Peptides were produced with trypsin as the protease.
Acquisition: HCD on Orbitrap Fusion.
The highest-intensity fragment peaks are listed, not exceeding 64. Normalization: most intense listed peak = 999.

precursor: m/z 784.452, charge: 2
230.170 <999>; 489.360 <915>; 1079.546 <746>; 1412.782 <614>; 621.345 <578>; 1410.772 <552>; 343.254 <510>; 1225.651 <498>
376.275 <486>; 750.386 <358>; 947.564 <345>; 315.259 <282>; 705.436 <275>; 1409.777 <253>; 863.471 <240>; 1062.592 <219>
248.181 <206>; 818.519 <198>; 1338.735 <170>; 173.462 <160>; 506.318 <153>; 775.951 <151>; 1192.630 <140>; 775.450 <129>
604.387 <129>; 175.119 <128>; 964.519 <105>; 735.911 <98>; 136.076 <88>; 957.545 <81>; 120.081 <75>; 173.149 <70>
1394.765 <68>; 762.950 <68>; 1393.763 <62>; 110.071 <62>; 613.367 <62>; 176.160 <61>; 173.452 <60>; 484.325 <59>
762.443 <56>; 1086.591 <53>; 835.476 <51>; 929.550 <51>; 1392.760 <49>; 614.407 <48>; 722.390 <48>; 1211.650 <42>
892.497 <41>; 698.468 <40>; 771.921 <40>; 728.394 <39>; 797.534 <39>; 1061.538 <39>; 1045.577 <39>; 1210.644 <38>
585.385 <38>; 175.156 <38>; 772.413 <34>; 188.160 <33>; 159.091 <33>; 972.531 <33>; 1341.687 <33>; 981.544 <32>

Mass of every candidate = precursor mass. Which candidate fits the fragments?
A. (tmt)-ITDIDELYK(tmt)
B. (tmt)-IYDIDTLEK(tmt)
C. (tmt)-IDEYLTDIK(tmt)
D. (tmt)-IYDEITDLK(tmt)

D
Looking at matched b and y ions, we get 4 for A, 8 for B, 12 for C and 16 for D.

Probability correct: 99%
Marked peaks: 136.076 -> Imm-Y; 230.170 -> cleaved tag; 315.259 -> a1+; 343.254 -> b1+; 376.275 -> y1+; 489.360 -> y2+; 506.318 -> b2+; 604.387 -> y3+; 621.345 -> b3+; 705.436 -> y4+; 722.390 -> a4+; 750.386 -> b4+; 775.450 -> precursor-H2O++; 775.951 -> precursor-H2O++ isotope; 818.519 -> y5+; 835.476 -> a5+; 863.471 -> b5+; 929.550 -> y6-H2O+; 947.564 -> y6+; 964.519 -> b6+; 1061.538 -> b7-H2O+; 1062.592 -> y7+; 1079.546 -> b7+; 1192.630 -> b8+; 1225.651 -> y8+